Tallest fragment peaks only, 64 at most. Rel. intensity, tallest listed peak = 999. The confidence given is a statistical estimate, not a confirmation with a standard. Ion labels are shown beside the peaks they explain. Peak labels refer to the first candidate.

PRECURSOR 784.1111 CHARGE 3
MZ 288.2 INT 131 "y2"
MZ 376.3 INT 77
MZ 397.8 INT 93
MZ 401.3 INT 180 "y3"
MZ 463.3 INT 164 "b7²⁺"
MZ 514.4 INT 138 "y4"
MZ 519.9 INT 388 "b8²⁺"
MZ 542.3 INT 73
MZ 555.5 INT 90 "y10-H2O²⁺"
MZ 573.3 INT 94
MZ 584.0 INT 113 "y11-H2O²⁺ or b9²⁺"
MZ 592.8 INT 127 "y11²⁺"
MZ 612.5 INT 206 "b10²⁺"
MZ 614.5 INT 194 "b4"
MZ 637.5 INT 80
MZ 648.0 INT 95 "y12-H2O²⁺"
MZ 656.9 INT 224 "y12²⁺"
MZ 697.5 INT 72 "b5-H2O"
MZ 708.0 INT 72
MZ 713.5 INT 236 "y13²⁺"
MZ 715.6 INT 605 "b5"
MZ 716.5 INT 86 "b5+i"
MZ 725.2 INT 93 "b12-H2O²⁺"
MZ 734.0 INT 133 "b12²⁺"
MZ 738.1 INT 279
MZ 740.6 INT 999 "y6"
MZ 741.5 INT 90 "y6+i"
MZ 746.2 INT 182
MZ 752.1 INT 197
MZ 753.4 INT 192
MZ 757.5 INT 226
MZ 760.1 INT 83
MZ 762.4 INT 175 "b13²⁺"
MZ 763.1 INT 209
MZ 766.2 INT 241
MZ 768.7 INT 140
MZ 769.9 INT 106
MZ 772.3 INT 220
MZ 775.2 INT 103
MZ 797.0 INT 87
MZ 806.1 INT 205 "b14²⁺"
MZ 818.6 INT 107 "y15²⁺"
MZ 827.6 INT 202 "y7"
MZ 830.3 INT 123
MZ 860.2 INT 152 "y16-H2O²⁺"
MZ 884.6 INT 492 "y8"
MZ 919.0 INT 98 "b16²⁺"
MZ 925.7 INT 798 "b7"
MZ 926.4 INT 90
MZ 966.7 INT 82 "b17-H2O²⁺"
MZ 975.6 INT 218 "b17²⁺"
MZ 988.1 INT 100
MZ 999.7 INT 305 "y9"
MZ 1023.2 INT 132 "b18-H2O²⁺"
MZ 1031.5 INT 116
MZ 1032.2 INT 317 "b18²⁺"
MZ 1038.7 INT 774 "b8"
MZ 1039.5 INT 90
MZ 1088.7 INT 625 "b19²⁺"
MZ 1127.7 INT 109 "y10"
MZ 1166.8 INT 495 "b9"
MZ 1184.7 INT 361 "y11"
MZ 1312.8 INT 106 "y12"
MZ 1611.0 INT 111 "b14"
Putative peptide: (+229.16)-AALETPIIQGQDGSPELLIR
Probability: 99%
Modified residues: a TMT 6/10/11-plex tag on the N-terminus
Elemental formula: C101[13C]4H177N26[15N]O33
Calculated mass: 2349.3107 Da
Precursor mass error: +0.3 ppm
Bonds covered: 14 of 19
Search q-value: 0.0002
Source protein: Cullin-9 (CUL9, Q8IWT3)
Species: Homo sapiens
Residues the ladder does not order: A1-E4, P6-I7, P15-E16

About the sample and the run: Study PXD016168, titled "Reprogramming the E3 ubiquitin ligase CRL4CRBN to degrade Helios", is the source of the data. The analysed material came from Homo sapiens. Protein cleavage by trypsin. Acquired on Orbitrap Fusion Lumos with CID. Low-resolution MS/MS; allow 0.5 m/z on fragment masses.